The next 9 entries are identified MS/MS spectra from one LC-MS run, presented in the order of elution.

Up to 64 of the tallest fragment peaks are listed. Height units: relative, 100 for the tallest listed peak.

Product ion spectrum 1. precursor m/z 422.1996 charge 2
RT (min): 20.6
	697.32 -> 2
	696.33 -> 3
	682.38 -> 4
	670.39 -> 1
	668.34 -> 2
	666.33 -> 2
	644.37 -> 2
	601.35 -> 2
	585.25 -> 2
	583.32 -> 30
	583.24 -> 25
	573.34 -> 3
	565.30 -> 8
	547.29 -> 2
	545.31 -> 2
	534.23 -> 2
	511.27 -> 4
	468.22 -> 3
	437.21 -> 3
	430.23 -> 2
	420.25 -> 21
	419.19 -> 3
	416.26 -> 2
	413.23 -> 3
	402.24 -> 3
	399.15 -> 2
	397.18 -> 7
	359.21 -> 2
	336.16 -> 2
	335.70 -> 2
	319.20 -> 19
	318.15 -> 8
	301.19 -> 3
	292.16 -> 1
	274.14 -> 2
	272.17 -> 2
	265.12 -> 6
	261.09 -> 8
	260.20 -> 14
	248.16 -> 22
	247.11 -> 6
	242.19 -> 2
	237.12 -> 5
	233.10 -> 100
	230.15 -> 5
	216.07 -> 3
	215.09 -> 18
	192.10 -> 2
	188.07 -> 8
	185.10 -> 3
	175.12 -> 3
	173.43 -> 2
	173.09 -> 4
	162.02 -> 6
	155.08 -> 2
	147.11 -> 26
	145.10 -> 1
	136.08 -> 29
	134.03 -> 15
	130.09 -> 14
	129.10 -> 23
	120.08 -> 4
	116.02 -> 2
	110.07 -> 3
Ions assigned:
y1-18: 129.10
y1-17: 130.09
a1: 134.03
imm(Y): 136.08
int TA-28: 145.10
y1: 147.11
int TA-18: 155.08
int TA: 173.09
y2-18: 230.15
a2: 233.10
int YT-28: 237.12
int YT-18: 247.11
y2: 248.16
b2: 261.09
int YT: 265.12
int TAT: 274.14
y5^2+: 292.16
y3-18: 301.19
int YTA-18: 318.15
y3: 319.20
int YTA: 336.16
y4-18: 402.24
y4: 420.25
int YTAT: 437.21
y5-18: 565.30
y5: 583.32
y6: 682.38
Proposed peptides:
1. C[+58.0055]VYTATK	fairly confident

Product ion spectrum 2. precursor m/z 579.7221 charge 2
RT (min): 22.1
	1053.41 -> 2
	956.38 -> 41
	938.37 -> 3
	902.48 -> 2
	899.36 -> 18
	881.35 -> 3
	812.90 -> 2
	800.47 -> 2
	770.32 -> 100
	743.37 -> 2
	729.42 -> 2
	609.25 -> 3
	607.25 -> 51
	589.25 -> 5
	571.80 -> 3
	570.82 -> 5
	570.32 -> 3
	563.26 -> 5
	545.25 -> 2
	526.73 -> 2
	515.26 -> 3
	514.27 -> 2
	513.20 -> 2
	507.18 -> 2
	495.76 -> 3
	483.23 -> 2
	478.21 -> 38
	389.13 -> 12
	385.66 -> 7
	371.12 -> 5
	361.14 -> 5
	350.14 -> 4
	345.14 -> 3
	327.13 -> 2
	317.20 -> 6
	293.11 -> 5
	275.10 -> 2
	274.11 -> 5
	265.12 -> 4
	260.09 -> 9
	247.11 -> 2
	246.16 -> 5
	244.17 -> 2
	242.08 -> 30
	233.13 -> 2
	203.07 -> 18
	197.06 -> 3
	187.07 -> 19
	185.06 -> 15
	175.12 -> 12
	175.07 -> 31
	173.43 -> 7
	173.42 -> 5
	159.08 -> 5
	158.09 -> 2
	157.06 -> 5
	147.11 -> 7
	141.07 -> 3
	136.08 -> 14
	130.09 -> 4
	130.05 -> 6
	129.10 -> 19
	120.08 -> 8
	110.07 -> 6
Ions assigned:
imm(Y): 136.08
y1-17: 158.09
int GE-28: 159.08
a2: 175.07
y1: 175.12
b2-18: 185.06
int GE: 187.07
b2: 203.07
b3-18: 242.08
y2: 246.16
b3: 260.09
int EY-28: 265.12
int SGE: 274.11
int EY-18: 275.10
int EY: 293.11
y3: 317.20
int GEY: 350.14
a4: 361.14
b4-18: 371.12
y6^2+: 385.66
b4: 389.13
y4: 478.21
y9-18^2+: 513.20
y5-18: 589.25
y5: 607.25
y6: 770.32
y7-18: 881.35
y7: 899.36
y8-18: 938.37
y8: 956.38
Proposed peptides:
1. DSGEYEC[+58.0055]AAR	fairly confident

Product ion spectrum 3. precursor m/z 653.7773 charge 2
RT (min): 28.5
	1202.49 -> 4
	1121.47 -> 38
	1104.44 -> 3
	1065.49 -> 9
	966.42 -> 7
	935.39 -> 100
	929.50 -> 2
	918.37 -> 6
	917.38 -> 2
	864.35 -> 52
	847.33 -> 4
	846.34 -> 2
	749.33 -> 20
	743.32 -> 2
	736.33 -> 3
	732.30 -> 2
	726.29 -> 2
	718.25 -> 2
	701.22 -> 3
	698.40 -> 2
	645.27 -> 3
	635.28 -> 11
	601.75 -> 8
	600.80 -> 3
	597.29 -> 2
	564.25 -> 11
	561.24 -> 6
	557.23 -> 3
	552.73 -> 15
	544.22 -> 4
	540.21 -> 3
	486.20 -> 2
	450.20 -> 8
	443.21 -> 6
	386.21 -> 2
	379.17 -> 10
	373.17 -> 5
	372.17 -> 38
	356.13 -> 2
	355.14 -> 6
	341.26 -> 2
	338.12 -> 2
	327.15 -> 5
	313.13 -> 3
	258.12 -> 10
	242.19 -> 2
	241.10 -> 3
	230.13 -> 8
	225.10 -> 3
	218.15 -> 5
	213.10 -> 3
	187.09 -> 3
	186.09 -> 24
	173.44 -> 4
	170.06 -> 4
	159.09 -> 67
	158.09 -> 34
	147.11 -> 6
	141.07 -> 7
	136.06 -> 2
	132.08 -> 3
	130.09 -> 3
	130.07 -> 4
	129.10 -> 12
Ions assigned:
y1-18: 129.10
y1-17: 130.09
y1: 147.11
a2: 158.09
imm(W): 159.09
b2: 186.09
b2 isotope: 187.09
y2: 218.15
int AW-28: 230.13
int AW: 258.12
b3-17: 355.14
b3: 372.17
b3 isotope: 373.17
y3: 379.17
b4: 443.21
y4: 450.20
y10-17^2+: 552.73
y10^2+: 561.24
y5: 564.25
y6: 635.28
p-17^2+: 645.27
b7-17: 726.29
y7-17: 732.30
y7: 749.33
y8-18: 846.34
y8-17: 847.33
y8: 864.35
y9-18: 917.38
y9-17: 918.37
y9: 935.39
y10-17: 1104.44
y10: 1121.47
Proposed peptides:
1. NAWADNANAC[+58.0055]AK	fairly confident

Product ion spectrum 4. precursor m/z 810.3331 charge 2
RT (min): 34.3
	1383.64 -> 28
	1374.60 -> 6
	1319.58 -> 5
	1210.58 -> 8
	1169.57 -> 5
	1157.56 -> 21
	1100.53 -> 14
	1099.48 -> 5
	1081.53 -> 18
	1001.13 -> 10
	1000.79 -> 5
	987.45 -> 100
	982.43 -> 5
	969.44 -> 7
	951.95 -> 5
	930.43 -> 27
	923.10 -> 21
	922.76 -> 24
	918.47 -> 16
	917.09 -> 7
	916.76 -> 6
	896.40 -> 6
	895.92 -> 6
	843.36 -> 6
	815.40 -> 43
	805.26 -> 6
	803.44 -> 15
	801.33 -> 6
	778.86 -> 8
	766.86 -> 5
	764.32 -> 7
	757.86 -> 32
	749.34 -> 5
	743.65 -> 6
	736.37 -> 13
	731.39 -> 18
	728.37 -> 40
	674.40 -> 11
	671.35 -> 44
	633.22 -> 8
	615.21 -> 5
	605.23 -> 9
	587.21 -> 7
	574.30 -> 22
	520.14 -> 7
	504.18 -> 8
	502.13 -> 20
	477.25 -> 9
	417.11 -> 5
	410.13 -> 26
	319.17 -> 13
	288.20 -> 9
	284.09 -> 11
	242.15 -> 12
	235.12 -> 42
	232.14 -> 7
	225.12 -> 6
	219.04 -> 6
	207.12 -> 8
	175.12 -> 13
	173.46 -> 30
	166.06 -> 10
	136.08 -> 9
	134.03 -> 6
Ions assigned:
y1: 175.12
int C[+58.0055]G: 219.04
y2: 232.14
b3-18: 284.09
y3: 319.17
y5: 477.25
b5-18: 502.13
b5: 520.14
y6: 574.30
a6: 605.23
b6-18: 615.21
b6: 633.22
y7: 671.35
y8: 728.37
p-18^2+: 801.33
b8: 805.26
y9: 815.40
y10: 930.43
y11-18: 969.44
y11: 987.45
y12: 1100.53
y13: 1157.56
Proposed peptides:
1. EGDC[+58.0055]GLGDSGPPGTSGR	fairly confident

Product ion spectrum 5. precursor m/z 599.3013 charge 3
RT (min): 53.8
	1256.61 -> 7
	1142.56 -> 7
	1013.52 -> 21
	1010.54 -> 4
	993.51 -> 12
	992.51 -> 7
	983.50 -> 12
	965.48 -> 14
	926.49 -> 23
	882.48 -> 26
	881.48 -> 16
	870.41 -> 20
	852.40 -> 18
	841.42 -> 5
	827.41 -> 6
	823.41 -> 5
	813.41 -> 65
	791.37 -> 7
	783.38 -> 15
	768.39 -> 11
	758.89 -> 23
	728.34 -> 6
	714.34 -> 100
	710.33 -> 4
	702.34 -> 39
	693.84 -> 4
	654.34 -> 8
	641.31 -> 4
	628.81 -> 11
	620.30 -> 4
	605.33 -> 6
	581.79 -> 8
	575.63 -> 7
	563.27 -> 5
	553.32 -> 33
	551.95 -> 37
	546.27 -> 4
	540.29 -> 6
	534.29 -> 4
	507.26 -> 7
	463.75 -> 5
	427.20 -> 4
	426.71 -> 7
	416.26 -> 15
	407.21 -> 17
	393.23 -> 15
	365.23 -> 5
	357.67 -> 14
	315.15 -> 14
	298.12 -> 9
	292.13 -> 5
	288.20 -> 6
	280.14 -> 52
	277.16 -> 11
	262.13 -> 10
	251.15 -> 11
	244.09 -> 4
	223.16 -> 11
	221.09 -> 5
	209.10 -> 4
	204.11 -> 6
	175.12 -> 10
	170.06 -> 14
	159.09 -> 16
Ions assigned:
y1: 175.12
int AH: 209.10
int HI-28: 223.16
int NE: 244.09
int HI: 251.15
b3-18: 262.13
y4^2+: 277.16
b3: 280.14
y2: 288.20
y5^2+: 357.67
a4: 365.23
b4: 393.23
y6^2+: 407.21
y3: 416.26
b8-18^2+: 426.71
b8-17^2+: 427.20
y7^2+: 463.75
y8^2+: 507.26
b5: 540.29
y13^3+: 551.95
y4: 553.32
y9-17^2+: 563.27
y14^3+: 575.63
y10-17^2+: 620.30
y10^2+: 628.81
b6: 654.34
y11^2+: 702.34
y5: 714.34
y12^2+: 758.89
b7: 783.38
y6: 813.41
y13^2+: 827.41
b8-18: 852.40
b8: 870.41
y7: 926.49
b9-18: 965.48
b9: 983.50
y8: 1013.52
y9: 1142.56
y10: 1256.61
Proposed peptides:
1. AAHIFNESLVC[+58.0055]HQIR	fairly confident

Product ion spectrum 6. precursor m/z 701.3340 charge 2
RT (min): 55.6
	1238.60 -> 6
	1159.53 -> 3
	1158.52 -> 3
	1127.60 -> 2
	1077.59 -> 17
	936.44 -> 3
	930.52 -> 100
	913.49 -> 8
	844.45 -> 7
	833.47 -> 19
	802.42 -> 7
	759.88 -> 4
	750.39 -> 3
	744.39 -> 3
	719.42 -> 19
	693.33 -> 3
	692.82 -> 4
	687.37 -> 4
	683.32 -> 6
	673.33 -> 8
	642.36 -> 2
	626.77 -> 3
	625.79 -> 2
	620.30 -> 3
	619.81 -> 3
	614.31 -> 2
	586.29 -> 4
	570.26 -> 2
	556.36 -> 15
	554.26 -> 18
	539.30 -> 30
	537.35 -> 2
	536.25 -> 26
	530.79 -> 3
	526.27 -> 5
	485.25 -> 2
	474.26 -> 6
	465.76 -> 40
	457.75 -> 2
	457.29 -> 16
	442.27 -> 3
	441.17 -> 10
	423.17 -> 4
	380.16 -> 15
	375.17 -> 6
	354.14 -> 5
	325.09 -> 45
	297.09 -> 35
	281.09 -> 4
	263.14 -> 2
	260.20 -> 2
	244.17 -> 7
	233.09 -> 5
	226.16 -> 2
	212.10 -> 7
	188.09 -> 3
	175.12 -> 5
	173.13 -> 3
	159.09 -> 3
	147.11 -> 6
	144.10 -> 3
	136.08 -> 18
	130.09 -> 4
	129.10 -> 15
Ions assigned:
y1-18: 129.10
y1-17: 130.09
imm(Y): 136.08
y1: 147.11
int PN: 212.10
y2-18: 226.16
y2: 244.17
int YV: 263.14
a2: 297.09
b2: 325.09
int PNY: 375.17
y4: 457.29
y8^2+: 465.76
y9-17^2+: 530.79
y9^2+: 539.30
y5: 556.36
y10^2+: 619.81
y10^2+ isotope: 620.30
int PNYVGR: 687.37
p-17^2+: 692.82
p-17^2+ isotope: 693.33
y6: 719.42
y7: 833.47
y8-17: 913.49
y8: 930.52
y9: 1077.59
y10: 1238.60
Proposed peptides:
1. YC[+58.0055]FPNYVGRPK	fairly confident

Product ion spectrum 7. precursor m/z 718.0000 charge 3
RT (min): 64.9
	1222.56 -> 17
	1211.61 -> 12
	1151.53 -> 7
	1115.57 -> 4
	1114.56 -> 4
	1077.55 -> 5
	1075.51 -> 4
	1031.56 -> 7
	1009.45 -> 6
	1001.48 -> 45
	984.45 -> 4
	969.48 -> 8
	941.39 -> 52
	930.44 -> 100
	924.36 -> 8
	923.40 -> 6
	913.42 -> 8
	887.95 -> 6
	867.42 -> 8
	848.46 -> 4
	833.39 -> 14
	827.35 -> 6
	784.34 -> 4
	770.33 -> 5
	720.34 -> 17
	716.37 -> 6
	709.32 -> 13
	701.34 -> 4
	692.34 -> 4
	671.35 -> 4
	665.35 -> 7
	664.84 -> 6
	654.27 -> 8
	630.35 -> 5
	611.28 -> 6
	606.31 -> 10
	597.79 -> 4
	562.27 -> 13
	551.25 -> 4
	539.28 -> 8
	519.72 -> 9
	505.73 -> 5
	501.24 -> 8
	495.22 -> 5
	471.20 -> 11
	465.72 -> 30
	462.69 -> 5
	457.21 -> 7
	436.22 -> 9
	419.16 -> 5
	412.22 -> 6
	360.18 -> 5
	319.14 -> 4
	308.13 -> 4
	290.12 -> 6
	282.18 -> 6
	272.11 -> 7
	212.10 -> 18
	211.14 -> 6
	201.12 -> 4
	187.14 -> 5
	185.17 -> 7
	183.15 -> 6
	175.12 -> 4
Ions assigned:
int PL-28: 183.15
int PL: 211.14
int NP: 212.10
b2-18: 272.11
int PLA: 282.18
b2: 290.12
y2: 308.13
int FGN: 319.14
y6^2+: 360.18
int PADK: 412.22
b3: 419.16
y3: 436.22
y8-17^2+: 457.21
b8-17^2+: 462.69
y8^2+: 465.72
b8^2+: 471.20
int PNPAD: 495.22
y9^2+: 501.24
b9^2+: 519.72
y4: 551.25
y11-17^2+: 597.79
y11^2+: 606.31
y6-18: 701.34
b6: 770.33
b7: 827.35
y7: 833.39
y16^2+: 867.42
y8-17: 913.42
b8-17: 924.36
y8: 930.44
b8: 941.39
y9-17: 984.45
y9: 1001.48
y10: 1114.56
y10 isotope: 1115.57
b10: 1151.53
y11: 1211.61
b11: 1222.56
Proposed peptides:
1. C[+58.0055]KEGFFGNPLAPNPADKC[+58.0055]K	fairly confident

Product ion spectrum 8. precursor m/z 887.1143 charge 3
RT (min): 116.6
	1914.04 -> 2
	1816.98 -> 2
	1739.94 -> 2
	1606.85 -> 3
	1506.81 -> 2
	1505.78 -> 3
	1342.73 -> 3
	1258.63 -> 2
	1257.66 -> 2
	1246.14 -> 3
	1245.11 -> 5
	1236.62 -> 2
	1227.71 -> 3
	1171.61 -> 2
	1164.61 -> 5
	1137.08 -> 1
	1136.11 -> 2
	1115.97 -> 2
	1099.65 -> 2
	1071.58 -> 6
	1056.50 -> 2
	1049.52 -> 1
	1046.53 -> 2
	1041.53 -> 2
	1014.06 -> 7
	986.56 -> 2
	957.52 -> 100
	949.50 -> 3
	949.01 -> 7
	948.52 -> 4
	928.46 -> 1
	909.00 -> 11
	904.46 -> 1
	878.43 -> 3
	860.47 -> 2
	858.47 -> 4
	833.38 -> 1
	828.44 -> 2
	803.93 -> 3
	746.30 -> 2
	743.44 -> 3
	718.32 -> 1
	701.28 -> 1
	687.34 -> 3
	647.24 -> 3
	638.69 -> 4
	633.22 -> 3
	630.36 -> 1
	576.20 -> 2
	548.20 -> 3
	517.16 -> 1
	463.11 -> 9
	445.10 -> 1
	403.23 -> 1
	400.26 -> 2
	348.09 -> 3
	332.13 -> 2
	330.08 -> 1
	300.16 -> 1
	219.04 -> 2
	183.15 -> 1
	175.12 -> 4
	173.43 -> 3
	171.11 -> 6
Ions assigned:
b2: 171.11
y1: 175.12
int C[+58.0055]G: 219.04
int C[+58.0055]GE-18: 330.08
b3: 332.13
int C[+58.0055]GE: 348.09
y3: 403.23
int C[+58.0055]GED: 463.11
y5: 630.36
b6: 633.22
int PPLTYD: 687.34
a7: 718.32
y6: 743.44
b7: 746.30
y13^2+: 803.93
y7: 858.47
y14^2+: 860.47
y15^2+: 909.00
y16-18^2+: 948.52
y16-17^2+: 949.01
y16-17^2+ isotope: 949.50
y16^2+: 957.52
y8: 986.56
y17^2+: 1014.06
y18^2+: 1071.58
y9: 1099.65
y20^2+: 1164.61
y10: 1227.71
y21-17^2+: 1236.62
y21^2+: 1245.11
y11: 1342.73
y12: 1505.78
y12 isotope: 1506.81
y13: 1606.85
y15: 1816.98
y16: 1914.04
Proposed peptides:
1. AVC[+58.0055]GEDLPPLTYDQLKDLNLLDR	fairly confident

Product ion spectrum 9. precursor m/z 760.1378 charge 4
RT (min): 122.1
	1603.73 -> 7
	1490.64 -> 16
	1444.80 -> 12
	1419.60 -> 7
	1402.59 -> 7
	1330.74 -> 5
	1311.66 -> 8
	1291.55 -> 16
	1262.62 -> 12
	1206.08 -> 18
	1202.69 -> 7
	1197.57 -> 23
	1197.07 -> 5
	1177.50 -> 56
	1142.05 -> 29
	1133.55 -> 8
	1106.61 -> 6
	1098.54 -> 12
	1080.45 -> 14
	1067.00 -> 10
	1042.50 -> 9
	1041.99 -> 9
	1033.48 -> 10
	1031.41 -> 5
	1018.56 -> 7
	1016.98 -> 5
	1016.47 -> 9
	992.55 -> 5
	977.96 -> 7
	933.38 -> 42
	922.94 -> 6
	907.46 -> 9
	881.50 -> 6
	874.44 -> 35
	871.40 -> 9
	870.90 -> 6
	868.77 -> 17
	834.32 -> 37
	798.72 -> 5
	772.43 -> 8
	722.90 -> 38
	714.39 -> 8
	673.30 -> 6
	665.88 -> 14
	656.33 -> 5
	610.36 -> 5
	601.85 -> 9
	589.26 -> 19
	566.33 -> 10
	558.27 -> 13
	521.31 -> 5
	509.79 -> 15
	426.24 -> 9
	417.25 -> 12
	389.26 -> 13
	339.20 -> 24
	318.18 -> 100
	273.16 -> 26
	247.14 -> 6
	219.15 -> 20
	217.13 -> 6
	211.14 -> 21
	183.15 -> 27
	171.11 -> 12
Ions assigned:
b2: 171.11
int PL-28: 183.15
int PL: 211.14
int FV-28: 219.15
int FV: 247.14
b3: 318.18
int PLQ: 339.20
a4: 389.26
b4: 417.25
int PLQS: 426.24
y4: 558.27
y9^2+: 589.26
y5: 673.30
y6: 834.32
y14^2+: 870.90
y14^2+ isotope: 871.40
y22^3+: 874.44
y23^3+: 907.46
y7: 933.38
y16^2+: 977.96
y17-17^2+: 1033.48
y17^2+: 1041.99
y17^2+ isotope: 1042.50
y8: 1080.45
y18^2+: 1098.54
y19-17^2+: 1133.55
y19^2+: 1142.05
y9: 1177.50
y20-18^2+: 1197.07
y20-17^2+: 1197.57
y20^2+: 1206.08
y21^2+: 1262.62
y10: 1291.55
y11-17: 1402.59
y11: 1419.60
y12: 1490.64
y13: 1603.73
Proposed peptides:
1. GLFVPLQSIQTLHLAQNPFVC[+58.0055]DC[+58.0055]HLK	fairly confident

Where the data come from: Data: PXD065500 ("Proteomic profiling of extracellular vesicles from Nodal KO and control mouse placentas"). This sample is of Mus musculus origin. Sample conditions: material: placental extracellular vesicles; time: embryonic day 10.5; extract: size exclusion chromatography EVs, gel band. Cleaved with trypsin. Mass spectrometer: Orbitrap Fusion.